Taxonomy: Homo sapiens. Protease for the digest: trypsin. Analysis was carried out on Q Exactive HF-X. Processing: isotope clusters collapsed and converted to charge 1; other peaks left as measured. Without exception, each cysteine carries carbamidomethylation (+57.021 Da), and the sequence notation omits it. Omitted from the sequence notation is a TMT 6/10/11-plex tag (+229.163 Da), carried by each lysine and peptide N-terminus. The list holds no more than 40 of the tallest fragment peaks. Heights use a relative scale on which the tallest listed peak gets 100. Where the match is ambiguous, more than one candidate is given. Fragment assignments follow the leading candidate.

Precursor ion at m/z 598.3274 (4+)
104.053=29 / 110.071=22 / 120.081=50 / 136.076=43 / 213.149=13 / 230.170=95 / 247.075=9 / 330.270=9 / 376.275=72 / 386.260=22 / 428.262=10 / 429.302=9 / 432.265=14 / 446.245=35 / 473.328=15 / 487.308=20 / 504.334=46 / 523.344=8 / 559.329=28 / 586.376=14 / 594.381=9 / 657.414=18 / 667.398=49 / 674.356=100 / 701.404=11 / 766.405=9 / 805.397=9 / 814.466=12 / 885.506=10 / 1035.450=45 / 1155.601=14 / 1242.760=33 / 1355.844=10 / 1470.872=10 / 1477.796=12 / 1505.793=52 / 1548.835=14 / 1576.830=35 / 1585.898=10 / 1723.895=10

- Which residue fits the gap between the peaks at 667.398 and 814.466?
  The interval measures 147.068 and matches phenylalanine (F), residue mass 147.068.

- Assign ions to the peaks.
  y1: 376.275
y2: 504.334
y3: 667.398
y4: 814.466
y5: 885.506
y6: 1242.760
y7: 1355.844
y8: 1470.872
y9: 1585.898
b2: 446.245
b3: 559.329
b4: 674.356
b5: 805.397
b7: 1035.450
b9: 1505.793
b10: 1576.830
b11: 1723.895
y2-NH3: 487.308
a9: 1477.796
a10: 1548.835
DM internal: 247.075
KA internal: 429.302
DIK internal: 586.376
DIKA internal: 657.414
N[Deamidated]DIK internal: 701.404
M immonium: 104.053
F immonium: 120.081
Y immonium: 136.076
cleaved tag: 230.170

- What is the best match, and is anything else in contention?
  SEIDMN[Deamidated]DIKAFYQK (prob. 98%)

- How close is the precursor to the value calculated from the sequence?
  Theoretical m/z 598.3275; mass error -0.1 ppm.

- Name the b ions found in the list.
  b2, b3, b4, b5, b7, b9, b10 and b11.

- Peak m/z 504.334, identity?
  m/z 504.334: y2, the last 2 residues (QK), charge 1+.